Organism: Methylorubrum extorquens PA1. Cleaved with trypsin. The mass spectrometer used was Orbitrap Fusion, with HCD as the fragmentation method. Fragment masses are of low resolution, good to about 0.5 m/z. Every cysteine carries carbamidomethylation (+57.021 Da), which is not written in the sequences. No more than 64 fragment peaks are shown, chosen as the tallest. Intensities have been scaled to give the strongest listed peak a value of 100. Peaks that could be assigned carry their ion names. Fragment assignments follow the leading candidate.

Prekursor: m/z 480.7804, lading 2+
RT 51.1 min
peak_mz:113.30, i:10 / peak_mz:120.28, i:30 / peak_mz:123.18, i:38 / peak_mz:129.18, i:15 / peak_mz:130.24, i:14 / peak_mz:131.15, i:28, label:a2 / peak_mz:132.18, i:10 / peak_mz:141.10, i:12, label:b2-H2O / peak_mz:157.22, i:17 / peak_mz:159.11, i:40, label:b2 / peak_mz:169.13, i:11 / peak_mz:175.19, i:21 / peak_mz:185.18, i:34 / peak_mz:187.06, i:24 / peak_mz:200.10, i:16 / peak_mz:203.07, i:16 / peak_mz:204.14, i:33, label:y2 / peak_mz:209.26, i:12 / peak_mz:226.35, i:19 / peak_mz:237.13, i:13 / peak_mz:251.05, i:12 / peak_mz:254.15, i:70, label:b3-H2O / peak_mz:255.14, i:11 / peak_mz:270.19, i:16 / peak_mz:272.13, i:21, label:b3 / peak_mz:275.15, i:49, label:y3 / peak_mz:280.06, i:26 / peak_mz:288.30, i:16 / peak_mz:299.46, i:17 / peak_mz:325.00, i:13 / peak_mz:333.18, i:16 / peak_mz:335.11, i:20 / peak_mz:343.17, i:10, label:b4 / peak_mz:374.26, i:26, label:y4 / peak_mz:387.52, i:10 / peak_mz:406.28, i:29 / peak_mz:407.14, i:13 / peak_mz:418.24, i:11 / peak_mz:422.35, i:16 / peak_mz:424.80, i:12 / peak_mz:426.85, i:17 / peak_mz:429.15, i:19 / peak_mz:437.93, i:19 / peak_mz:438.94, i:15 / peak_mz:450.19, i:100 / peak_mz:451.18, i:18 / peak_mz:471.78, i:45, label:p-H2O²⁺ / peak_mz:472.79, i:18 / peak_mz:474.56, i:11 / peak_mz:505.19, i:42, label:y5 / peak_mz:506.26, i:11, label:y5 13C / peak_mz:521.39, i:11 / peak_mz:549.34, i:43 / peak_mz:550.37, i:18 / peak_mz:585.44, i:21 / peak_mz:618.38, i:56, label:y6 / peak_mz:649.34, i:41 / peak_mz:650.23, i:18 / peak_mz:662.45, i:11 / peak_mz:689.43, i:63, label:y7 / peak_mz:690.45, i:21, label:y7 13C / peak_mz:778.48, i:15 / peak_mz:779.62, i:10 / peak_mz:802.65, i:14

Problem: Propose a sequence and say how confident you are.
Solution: GTLALMVAGK - 99%

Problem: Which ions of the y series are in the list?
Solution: y2, y3, y4, y5, y6 and y7.